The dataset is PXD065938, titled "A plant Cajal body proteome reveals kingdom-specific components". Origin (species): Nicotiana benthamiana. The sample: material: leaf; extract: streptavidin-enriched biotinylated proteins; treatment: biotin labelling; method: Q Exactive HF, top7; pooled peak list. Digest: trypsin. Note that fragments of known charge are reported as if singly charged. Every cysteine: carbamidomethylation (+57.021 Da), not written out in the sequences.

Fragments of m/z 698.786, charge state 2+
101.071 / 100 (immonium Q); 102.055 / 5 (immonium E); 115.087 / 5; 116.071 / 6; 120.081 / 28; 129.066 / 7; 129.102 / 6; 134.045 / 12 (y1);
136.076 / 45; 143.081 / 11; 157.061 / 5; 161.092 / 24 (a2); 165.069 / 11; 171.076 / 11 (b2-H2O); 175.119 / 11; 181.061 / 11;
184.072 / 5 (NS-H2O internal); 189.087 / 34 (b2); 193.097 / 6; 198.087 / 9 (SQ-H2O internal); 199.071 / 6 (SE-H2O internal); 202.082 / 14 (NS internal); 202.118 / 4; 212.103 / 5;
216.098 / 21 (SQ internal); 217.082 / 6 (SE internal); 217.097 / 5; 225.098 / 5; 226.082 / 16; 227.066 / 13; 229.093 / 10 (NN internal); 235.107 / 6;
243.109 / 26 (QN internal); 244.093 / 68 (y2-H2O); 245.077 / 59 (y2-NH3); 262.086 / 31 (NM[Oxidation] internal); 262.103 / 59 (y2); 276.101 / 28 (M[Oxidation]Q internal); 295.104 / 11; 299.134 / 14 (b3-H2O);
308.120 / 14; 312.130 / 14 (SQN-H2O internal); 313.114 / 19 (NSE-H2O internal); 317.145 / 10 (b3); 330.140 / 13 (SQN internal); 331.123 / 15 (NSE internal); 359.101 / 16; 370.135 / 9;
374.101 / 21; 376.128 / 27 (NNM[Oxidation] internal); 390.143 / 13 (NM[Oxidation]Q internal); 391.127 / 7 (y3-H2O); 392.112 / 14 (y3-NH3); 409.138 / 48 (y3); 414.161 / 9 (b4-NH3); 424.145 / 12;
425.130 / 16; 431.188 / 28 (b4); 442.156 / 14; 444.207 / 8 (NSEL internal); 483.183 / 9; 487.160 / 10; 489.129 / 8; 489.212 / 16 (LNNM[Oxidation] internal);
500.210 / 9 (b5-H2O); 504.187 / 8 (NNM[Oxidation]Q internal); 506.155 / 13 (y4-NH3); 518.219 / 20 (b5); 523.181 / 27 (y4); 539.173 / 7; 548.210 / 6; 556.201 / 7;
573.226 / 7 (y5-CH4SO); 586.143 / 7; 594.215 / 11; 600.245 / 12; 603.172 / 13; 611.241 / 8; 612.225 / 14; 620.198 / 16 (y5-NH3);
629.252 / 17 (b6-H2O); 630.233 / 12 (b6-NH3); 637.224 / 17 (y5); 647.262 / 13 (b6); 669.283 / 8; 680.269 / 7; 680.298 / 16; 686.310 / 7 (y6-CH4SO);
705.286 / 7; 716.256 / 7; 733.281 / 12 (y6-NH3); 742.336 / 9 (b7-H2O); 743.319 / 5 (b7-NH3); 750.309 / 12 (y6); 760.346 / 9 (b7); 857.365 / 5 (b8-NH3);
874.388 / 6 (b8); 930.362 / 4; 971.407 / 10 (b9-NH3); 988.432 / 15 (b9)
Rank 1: TSQNSELNNM[Oxidation]QD
Est. probability: 99%
Formula: C52H85N17O26S | Calculated mass: 1395.5572 Da | Share of listed intensity explained: 68% | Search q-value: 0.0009 | Precursor neutral mass: 1395.557 Da | Termini: one end was not made by the enzyme | Order not shown by the fragments: T1-S2